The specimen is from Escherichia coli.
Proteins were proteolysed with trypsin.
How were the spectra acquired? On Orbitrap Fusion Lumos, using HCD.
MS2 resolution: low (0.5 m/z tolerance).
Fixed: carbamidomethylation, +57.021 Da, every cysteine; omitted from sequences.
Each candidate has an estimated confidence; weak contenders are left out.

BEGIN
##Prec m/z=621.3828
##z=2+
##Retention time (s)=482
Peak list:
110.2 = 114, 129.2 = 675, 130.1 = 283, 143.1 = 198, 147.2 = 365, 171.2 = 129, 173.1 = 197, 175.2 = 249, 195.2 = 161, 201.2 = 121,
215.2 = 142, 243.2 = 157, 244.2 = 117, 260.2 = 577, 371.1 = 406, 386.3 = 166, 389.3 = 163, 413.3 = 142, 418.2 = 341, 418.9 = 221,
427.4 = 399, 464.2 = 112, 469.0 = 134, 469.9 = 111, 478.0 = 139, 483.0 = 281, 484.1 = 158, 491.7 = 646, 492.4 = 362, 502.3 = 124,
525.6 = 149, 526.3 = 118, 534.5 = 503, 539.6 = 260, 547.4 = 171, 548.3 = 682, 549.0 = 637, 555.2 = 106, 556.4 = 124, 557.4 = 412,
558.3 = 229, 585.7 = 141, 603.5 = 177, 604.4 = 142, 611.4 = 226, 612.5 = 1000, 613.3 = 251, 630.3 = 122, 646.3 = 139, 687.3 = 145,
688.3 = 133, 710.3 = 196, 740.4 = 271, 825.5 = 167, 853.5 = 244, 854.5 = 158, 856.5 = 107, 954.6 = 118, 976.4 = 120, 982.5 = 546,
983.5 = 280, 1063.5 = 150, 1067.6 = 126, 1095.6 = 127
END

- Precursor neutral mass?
  Mass (neutral) 1240.751 Da, computed as (m/z − 1.00728) × 2.

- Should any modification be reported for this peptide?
  Nope.

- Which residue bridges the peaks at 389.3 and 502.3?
  The step is 113.0; leucine or isoleucine (L/I) has residue mass 113.1 and matches it.

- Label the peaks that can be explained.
  147.2 -> y1, 260.2 -> y2, 389.3 -> y3, 502.3 -> y4, 630.3 -> y5, 856.5 -> y7, 386.3 -> b3, 740.4 -> b6, 853.5 -> b7, 427.4 -> b7++, 982.5 -> b8, 491.7 -> b8++, 1095.6 -> b9, 548.3 -> b9++, 243.2 -> y2-NH3, 129.2 -> a1, 1067.6 -> y9-H2O or a9, 612.5 -> parent-H2O++, 854.5 -> b7 iso1, 983.5 -> b8 iso1

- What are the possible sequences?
  RTKPEKLELK (confidence 0.99)